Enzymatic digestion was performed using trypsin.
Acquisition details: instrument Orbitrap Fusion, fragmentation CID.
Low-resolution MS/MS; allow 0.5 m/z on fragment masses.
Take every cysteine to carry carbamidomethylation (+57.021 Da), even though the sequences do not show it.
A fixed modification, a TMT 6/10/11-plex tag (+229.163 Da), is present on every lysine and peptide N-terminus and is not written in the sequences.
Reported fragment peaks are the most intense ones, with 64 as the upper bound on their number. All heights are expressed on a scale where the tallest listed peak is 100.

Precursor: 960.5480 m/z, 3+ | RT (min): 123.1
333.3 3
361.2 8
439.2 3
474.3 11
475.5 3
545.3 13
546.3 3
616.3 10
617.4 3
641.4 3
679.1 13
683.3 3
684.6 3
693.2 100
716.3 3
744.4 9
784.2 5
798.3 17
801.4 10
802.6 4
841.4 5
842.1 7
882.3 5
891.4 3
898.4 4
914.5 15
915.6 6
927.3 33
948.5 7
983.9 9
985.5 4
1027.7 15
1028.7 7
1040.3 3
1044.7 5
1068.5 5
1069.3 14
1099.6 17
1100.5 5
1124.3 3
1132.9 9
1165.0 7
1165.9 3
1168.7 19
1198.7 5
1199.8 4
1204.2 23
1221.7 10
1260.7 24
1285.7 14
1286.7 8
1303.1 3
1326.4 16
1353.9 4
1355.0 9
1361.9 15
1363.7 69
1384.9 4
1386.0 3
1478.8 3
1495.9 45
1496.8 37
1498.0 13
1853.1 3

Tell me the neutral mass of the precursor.
By the relation M = (m/z − 1.00728) × 3, M is 2878.622 Da.

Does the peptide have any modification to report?
No modifications to list.

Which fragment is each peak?
- 439.2: y3
- 683.3: y5
- 898.4: y7
- 985.5: y8
- 1099.6: y9
- 1198.7: y10
- 1285.7: y11
- 1495.9: y13
- 1853.1: y14
- 927.3: y14^2
- 983.9: y15^2
- 1040.3: y16^2
- 1068.5: y17^2
- 1132.9: y18^2
- 361.2: b1
- 474.3: b2
- 545.3: b3
- 616.3: b4
- 744.4: b5
- 801.4: b6
- 914.5: b7
- 1027.7: b8
- 1384.9: b9
- 693.2: b9^2
- 798.3: b11^2
- 891.4: b13^2
- 1165.0: b18^2
- 1478.8: y13-NH3
- 882.3: b13-H2O^2
- 333.3: a1
- 475.5: b2+i
- 546.3: b3+i
- 617.4: b4+i
- 802.6: b6+i
- 915.6: b7+i
- 1028.7: b8+i
- 1100.5: y9+i
- 1199.8: y10+i
- 1286.7: y11+i
- 1386.0: b9+i
- 1496.8: y13+i

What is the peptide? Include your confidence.
1. MLAAQGLIKPISVNSSQMIYTR (0.99)

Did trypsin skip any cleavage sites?
No site was missed.

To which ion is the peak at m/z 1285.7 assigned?
m/z 1285.7, ion y11, the last 11 residues (SVNSSQMIYTR), charge 1+.

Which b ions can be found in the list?
b1, b2, b3, b4, b5, b6, b7, b8, b9, b11, b13 and b18.

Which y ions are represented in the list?
y3, y5, y7, y8, y9, y10, y11, y13, y14, y15, y16, y17 and y18.